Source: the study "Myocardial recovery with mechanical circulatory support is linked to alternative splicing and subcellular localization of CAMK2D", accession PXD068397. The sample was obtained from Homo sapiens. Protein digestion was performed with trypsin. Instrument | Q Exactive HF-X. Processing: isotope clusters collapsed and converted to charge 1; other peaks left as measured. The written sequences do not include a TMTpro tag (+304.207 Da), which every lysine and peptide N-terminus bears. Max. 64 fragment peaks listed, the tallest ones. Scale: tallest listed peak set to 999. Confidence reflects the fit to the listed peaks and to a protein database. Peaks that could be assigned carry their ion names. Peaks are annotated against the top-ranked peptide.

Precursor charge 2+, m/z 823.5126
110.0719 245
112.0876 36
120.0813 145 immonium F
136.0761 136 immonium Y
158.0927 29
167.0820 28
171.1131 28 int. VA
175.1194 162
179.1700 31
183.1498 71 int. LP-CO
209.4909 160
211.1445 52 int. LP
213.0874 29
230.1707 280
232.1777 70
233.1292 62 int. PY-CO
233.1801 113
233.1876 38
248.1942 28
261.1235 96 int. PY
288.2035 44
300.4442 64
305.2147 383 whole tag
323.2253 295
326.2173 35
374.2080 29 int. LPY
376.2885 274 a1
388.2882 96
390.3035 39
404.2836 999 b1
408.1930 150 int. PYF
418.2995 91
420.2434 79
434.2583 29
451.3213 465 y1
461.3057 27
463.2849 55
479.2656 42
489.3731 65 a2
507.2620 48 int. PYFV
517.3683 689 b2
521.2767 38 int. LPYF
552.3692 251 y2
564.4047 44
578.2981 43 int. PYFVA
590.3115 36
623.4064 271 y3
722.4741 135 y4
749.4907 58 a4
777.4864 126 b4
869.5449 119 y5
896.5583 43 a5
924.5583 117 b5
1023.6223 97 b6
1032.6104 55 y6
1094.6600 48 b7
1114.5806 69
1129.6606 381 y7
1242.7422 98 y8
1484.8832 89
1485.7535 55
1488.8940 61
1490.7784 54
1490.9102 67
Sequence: VLPYFVATK (confidence 99%)
Modified residues: only the fixed ones
Molecular formula: C68[13C]14H130N12[15N]4O18
Theoretical neutral mass: 1645.0100 Da
Mass error: +0.4 ppm
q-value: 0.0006
Protein: Very-long-chain 3-oxoacyl-CoA reductase (HSD17B12, Q53GQ0)
Taxon: Homo sapiens
Observed mass: 1645.011 Da
Specificity: one end was not made by the enzyme
Order not fixed by the main ion series: none